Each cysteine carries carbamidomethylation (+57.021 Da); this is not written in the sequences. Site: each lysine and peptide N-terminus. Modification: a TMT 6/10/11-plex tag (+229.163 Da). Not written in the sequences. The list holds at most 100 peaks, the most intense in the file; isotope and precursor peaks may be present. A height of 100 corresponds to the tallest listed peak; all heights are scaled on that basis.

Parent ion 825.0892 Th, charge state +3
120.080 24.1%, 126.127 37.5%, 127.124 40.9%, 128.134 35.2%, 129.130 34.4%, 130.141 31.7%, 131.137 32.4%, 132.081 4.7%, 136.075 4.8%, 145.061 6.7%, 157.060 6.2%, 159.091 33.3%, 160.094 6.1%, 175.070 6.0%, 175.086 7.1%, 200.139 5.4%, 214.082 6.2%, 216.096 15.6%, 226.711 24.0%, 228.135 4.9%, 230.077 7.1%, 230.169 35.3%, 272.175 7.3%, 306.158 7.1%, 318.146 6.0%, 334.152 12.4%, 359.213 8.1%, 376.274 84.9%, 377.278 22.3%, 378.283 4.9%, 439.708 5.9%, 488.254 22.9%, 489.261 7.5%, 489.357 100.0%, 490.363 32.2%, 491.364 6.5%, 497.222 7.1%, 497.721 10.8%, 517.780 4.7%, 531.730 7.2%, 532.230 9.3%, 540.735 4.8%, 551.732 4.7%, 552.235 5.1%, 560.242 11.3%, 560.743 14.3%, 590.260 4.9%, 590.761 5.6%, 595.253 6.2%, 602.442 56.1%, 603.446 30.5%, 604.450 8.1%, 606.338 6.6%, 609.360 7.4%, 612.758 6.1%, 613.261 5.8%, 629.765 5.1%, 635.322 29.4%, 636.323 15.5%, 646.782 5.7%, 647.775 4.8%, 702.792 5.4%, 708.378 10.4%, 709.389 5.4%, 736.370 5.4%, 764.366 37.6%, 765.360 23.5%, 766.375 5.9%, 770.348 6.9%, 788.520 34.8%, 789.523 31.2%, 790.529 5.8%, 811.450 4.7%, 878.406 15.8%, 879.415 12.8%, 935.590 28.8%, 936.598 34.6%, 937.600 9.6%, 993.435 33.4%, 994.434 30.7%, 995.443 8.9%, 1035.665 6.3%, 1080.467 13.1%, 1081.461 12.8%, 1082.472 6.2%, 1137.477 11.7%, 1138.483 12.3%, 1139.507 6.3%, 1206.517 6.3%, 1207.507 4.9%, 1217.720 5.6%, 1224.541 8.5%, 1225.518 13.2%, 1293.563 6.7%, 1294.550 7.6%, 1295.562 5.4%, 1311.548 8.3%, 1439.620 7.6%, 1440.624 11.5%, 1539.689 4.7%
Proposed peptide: EEFENDSGSSQVFWLLK - very high, 99%
Modifications: only the fixed ones | Molecular formula: C107[13C]8H171N23[15N]2O35 | Theoretical neutral mass: 2472.2579 Da | Matched intensity: 77% | Bond coverage: 15 of 16 | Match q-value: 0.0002 | Neutral mass: 2472.246 Da | Residues whose order the peaks leave open: none
Matched peaks: immonium F (120.080), reporter (126.127), reporter (127.124), reporter (128.134), reporter (129.130), reporter (130.141), reporter (131.137), SG internal (145.061), SS-H2O internal (157.060), immonium W (159.091), immonium W 13C (160.094), SS internal (175.070), QV-CO internal (200.139), SQ internal (216.096), QV internal (228.135), ND internal (230.077), intact tag (230.169), FW-CO internal (306.158), FW internal (334.152), b1 (359.213), y1 (376.274), y1 13C (377.278), y1 13C2 (378.283), b2 (488.254), b2 13C (489.261), y2 (489.357), y2 13C (490.363), y2 13C2 (491.364), y3 (602.442), y3 13C (603.446), y3 13C2 (604.450), b3 (635.322), b3 13C (636.323), a4 (736.370), b4 (764.366), b4 13C (765.360), b4 13C2 (766.375), y4 (788.520), y4 13C (789.523), y4 13C2 (790.529), b5 (878.406), b5 13C (879.415), y5 (935.590), b6 (993.435), b6 13C (994.434), b6 13C2 (995.443), b7 (1080.467), b7 13C (1081.461), b7 13C2 (1082.472), b8 (1137.477), b8 13C (1138.483), b9-H2O (1206.517), b9-H2O 13C (1207.507), b10 (1311.548), b11 (1439.620), b11 13C (1440.624)

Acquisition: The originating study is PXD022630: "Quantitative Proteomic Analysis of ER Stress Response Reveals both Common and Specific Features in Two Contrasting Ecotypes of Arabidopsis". Sample origin: Arabidopsis thaliana. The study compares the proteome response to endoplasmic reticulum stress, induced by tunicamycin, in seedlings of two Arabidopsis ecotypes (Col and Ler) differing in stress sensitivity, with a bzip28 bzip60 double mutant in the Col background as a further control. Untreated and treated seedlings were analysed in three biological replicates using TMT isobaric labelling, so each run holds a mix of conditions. The sample: material: whole seedlings. Proteolytic enzyme: trypsin. The instrument was Q Exactive, and the fragmentation method was HCD.